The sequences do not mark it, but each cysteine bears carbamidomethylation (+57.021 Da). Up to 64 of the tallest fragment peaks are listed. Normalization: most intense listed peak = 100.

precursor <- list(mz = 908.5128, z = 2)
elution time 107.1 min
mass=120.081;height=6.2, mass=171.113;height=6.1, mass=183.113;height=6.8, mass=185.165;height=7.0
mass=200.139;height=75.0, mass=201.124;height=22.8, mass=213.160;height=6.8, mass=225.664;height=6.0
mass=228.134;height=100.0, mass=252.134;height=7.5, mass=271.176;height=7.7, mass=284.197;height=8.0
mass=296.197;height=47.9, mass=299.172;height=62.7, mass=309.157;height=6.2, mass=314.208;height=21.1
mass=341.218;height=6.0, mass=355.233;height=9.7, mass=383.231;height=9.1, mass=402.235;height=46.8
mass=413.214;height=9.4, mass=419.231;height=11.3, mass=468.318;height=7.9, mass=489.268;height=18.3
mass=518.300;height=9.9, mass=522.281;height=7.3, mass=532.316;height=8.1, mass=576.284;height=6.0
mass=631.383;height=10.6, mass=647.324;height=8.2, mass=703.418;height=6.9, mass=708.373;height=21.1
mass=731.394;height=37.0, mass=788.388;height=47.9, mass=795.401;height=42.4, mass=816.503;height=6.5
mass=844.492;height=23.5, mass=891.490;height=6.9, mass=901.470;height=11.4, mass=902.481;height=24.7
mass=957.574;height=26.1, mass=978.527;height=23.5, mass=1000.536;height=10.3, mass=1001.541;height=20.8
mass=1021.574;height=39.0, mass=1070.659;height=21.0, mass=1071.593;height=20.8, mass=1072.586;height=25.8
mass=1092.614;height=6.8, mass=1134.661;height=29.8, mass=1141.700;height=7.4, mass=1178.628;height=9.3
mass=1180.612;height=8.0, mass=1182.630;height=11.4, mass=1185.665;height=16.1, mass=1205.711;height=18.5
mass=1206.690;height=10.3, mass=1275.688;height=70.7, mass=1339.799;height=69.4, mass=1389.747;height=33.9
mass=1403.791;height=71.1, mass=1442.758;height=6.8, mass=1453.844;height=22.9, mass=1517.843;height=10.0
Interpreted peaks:
ion	m/z
y7	891.49
y8 +S	978.53
y10 +SL	1178.63
y11 +P	1275.69
y12 +N	1389.75
b2 +LS	201.12
b3 +L	314.21
b2-H2O	183.11
b3-H2O	296.20
immonium F	120.08
Assignment: LSLINPSLSQLQDFLK
Confidence: 0.90
Close rivals: none in contention
Mods: none | Chemical formula: C83H138N20O25 | Mass error: -1.7 ppm | Share of listed intensity explained: 18% | Source protein: phosphoserine phosphatase (LOC101264434, A0A3Q7H0S8) | Protein positions: 136-151 | Organism: Solanum lycopersicum | Stretches of unproven order: L1-S2, S7-L8, Q10-K16
Another precursor seems to contribute: VIAAYLLAVLGGNASPSAK, charge 2, m/z 908.02; its peaks: b2 213.16, b3 284.20, b4 355.23, y4 402.24, y5 489.27, b5 518.30, b6 631.38, y9 788.39, y10 901.47, y11 1000.54, b12 1141.70

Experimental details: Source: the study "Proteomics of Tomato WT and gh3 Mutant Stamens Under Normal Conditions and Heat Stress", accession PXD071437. Source organism: Solanum lycopersicum. Stamens ground, lysed in SDT buffer, FASP tryptic digestion, nano-UPLC coupled to Q Exactive Plus orbitrap mass spectrometer. Conditions of this sample: strain: Micro-Tom; material: stamens from 10 mm floral buds. Proteins were cut into peptides with trypsin.